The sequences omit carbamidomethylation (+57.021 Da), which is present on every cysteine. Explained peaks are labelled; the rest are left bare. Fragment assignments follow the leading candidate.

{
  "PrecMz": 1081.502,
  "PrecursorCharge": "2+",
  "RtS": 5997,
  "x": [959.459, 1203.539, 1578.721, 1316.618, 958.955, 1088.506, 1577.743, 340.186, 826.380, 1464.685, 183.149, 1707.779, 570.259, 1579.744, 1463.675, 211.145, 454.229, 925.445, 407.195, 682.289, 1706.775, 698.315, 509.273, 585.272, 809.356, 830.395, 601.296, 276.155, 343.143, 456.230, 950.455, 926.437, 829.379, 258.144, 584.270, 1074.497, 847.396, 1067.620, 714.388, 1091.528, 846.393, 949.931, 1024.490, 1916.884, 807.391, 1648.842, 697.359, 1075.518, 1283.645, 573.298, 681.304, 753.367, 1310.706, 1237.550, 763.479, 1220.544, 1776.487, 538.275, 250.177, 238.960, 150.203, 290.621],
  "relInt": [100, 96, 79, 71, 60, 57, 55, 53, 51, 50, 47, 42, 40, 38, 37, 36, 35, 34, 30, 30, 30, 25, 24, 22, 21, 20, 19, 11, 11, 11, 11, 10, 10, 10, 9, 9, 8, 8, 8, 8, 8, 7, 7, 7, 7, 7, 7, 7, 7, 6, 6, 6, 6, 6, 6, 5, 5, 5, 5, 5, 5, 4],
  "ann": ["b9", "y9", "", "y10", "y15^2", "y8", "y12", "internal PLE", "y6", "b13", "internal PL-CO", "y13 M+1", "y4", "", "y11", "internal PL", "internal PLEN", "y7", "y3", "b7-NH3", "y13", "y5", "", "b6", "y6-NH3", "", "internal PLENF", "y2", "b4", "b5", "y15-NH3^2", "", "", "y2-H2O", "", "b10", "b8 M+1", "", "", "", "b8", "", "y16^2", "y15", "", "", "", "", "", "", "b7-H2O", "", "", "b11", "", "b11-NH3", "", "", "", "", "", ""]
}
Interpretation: GGMPLENFLDYVQQYMEK, near certain, 99%
Monoisotopic mass: 2160.9860 Da
Cleavages seen: 15 of 17
Protein match: Cation or drug efflux system protein (slr0369, Q55584)
Measured neutral mass: 2160.989 Da
Order not shown by the fragments: E17-K18

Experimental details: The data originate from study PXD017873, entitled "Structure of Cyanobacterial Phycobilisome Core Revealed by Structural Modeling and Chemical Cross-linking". Taxon: Synechocystis sp. PCC 6803 substr. GT-S. Sample details: treatment: BS3 chemical cross-linking. The sample was digested using trypsin. Run on Q Exactive HF.